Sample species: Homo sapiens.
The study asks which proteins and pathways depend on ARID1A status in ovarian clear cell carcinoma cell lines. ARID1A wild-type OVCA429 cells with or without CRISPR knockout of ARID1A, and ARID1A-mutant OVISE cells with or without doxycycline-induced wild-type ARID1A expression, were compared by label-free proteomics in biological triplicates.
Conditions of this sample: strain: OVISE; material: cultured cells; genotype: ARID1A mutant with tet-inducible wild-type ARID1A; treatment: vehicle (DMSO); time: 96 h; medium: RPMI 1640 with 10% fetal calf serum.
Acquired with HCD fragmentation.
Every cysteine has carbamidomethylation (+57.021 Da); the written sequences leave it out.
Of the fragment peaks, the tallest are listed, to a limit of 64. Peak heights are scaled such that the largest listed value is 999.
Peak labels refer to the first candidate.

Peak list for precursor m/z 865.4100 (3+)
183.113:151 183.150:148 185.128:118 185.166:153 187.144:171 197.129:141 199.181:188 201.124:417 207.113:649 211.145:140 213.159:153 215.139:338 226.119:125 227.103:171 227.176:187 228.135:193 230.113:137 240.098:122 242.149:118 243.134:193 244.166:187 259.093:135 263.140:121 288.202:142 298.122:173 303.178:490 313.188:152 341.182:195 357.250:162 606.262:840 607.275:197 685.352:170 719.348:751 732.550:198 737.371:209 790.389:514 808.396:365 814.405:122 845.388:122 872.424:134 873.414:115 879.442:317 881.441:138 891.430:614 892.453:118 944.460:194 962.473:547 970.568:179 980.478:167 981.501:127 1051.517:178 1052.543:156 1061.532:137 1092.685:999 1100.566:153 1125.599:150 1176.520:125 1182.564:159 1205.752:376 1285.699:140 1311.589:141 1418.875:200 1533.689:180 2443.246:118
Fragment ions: {"606.262": "y5", "719.348": "y6", "891.430": "y8", "962.473": "y9", "790.389": "y7", "303.178": "y2", "201.124": "b2", "341.182": "b4-18", "944.460": "y9-18", "1533.689": "b15", "183.113": "b2-18", "1061.532": "y10", "230.113": "internal-ATG", "1176.520": "b12", "242.149": "internal-AIG", "873.414": "y8-18"}
Best hit: SISALCEATGADVEEVATAIGMDQR
Confidence: 90%
Other possibilities: none
PTMs: only the fixed ones
Elemental formula: C105H176N30O42S2
Theoretical neutral mass: 2593.2000 Da
Matched intensity: 37%
Cleavages seen: 9 of 24
From protein: UDP-glucose 6-dehydrogenase (UGDH, O60701)